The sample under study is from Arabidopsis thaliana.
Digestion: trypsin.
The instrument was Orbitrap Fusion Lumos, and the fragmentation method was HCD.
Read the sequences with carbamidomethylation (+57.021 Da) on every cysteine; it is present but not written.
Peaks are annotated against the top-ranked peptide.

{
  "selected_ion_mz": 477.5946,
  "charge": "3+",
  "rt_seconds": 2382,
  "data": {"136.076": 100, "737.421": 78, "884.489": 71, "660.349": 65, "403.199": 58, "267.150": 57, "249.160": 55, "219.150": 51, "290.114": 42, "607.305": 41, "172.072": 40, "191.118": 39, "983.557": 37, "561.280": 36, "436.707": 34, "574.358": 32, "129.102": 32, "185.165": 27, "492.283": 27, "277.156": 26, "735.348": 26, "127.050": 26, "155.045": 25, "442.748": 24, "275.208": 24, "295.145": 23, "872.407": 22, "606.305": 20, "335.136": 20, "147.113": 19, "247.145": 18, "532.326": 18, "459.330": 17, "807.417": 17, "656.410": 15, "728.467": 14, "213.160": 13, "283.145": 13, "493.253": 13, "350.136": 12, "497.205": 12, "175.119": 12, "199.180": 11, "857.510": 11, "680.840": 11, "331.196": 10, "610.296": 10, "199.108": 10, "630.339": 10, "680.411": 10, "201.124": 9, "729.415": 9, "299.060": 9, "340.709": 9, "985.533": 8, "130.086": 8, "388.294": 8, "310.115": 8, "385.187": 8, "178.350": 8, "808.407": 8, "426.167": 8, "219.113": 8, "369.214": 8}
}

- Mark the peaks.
  147.113 [y1+ +K], 275.208 [y2+ +K], 388.294 [y3+ +I], 459.330 [y4+ +A], 574.358 [y5+ +D], 737.421 [y6+ +Y], 369.214 [y6++], 884.489 [y7+ +F], 442.748 [y7++], 983.557 [y8+ +V], 492.283 [y8++], 172.072 [b2+ +GN], 335.136 [b3+ +Y], 129.102 [y1-H2O+], 130.086 [y1-NH3+], 155.045 [b2-NH3+], 350.136 [int YDA], 426.167 [int FYD], 497.205 [int FYDA], 136.076 [Imm-Y]

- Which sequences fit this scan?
    GNYIVFYDAIKK: almost certain

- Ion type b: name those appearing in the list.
  b2 and b3.

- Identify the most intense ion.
  At m/z 136.076 the ion is Imm-Y, which denotes the immonium ion of tyrosine.

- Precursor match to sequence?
  Calculated m/z: 477.5941; error: +1.0 ppm.

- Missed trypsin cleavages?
  Yes; the enzyme missed 1, after K11.